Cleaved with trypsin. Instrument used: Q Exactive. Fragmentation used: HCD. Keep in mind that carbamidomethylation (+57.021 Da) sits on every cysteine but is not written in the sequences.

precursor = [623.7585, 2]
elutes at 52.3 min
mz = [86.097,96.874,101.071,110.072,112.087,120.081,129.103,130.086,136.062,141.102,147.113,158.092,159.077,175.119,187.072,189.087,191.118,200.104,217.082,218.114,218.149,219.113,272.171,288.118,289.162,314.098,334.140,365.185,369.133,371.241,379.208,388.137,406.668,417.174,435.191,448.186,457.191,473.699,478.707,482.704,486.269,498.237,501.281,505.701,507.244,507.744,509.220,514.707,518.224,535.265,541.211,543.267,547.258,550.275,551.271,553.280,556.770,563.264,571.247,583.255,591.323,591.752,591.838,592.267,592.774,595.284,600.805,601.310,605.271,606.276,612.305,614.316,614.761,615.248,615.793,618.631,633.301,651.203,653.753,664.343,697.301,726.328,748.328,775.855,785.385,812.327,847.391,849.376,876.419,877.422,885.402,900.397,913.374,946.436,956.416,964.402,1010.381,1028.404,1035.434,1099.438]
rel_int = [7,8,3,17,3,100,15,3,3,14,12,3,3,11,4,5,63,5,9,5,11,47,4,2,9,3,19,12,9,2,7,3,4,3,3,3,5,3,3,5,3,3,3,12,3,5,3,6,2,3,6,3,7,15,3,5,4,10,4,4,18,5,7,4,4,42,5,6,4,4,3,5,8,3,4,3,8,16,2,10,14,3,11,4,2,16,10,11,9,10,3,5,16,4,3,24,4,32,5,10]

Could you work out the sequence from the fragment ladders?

In neutral form, the 2+ precursor at m/z 623.7585 has a mass of 1245.502 Da.

y fragments, read from the C-terminus, starting with one water and one proton (19.018):
y1 147.113: +128.095 = K
y2 218.149: +71.036 = A
y3 365.185: +147.036 = M(+15.99)
y 697.301: +332.116 = an unread stretch
y 812.327: +115.026 = D
y 913.374: +101.047 = T
y 1028.404: +115.030 = D
y 1099.438: +71.034 = A
From the last y ion to the intact peptide (MH+): 147.07 = F

b series, read from the N-terminus, beginning at a proton (1.007):
b2 219.113: +218.106 = maybe A + F; order not shown
b3 334.140: +115.027 = D
b4 435.191: +101.051 = T

From these steps alone: FADTD[332.116]M(ox)AK.

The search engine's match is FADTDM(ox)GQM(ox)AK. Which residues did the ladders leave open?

332.116 = M(ox)GQ (calculated 332.115)
Its calculated mass is 1245.501 Da, and the precursor gives 1245.502.

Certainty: 99%
What each peak is: 147.113 (y_1+); 218.149 (y_2+); 365.185 (y_3+); 697.301 (y_6+); 812.327 (y_7+); 406.668 (y_7++); 913.374 (y_8+); 457.191 (y_8++); 1028.404 (y_9+); 514.707 (y_9++); 1099.438 (y_10+); 219.113 (b_2+); 334.140 (b_3+); 435.191 (b_4+); 129.103 (y_1-H2O+); 130.086 (y_1-NH3+); 486.269 (y_5-CH4SO+); 633.301 (y_6-CH4SO+); 748.328 (y_7-CH4SO+); 849.376 (y_8-CH4SO+); 448.186 (y_8-H2O++); 964.402 (y_9-CH4SO+); 482.704 (y_9-CH4SO++); 505.701 (y_9-H2O++); 417.174 (b_4-H2O+); 191.118 (a_2+); 615.248 (prec-NH3++); 159.077 (int. AD-CO); 187.072 (int. AD); 189.087 (int. DT-CO); 217.082 (int. DT); 288.118 (int. ADT); 101.071 (imm Q); 120.081 (imm F)